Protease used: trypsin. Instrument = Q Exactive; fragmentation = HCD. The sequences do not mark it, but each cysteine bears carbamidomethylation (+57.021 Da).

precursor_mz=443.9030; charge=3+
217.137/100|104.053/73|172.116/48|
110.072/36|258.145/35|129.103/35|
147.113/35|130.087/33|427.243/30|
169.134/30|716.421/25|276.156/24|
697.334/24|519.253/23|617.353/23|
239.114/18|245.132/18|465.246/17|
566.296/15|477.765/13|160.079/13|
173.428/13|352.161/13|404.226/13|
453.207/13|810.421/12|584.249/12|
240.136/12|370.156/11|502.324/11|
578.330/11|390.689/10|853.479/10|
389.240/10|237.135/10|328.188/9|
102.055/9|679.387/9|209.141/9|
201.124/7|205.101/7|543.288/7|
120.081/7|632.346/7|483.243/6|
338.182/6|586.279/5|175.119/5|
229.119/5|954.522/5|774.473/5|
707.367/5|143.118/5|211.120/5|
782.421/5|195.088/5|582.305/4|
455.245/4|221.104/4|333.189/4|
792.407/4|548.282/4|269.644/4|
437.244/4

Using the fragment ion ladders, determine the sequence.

The precursor at m/z 443.9030, charge 3+, has a neutral mass of 1328.687 Da.

y-ion ladder, read starting at the C-terminus, from H2O plus a proton (19.018):
y1 147.113: +128.095 = K
y2 276.156: +129.043 = E
y3 389.240: +113.084 = L/I
y4 502.324: +113.084 = L/I
y5 617.353: +115.029 = D
y6 716.421: +99.068 = V
y7 853.479: +137.058 = H
y8 954.522: +101.043 = T
Difference between MH+ and the last y ion: 375.17 = a gap, not read here

That gives {375.17}THVDLLEK; these steps do not settle the rest. L is written for L/I.

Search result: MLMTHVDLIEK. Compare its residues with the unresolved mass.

MLM weighs 375.165, for the gap of 375.17.
Its calculated mass is 1328.683 Da, and the precursor gives 1328.687.

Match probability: 99%
Assigned peaks: 147.113 -> y_1; 276.156 -> y_2; 389.240 -> y_3; 502.324 -> y_4; 617.353 -> y_5; 716.421 -> y_6; 853.479 -> y_7; 427.243 -> y_7(2+); 954.522 -> y_8; 477.765 -> y_8(2+); 543.288 -> y_9(2+); 245.132 -> b_2; 129.103 -> y_1-18; 130.087 -> y_1-17; 258.145 -> y_2-18; 217.137 -> a_2; 201.124 -> internal DL-28; 209.141 -> internal HV-28; 211.120 -> internal TH-28; 221.104 -> internal TH-18; 229.119 -> internal DL; 237.135 -> internal HV; 239.114 -> internal TH; 328.188 -> internal VDL; 338.182 -> internal THV; 352.161 -> internal HVD; 370.156 -> internal MTH; 453.207 -> internal THVD; 465.246 -> internal HVDL; 102.055 -> imm E; 104.053 -> imm M; 110.072 -> imm H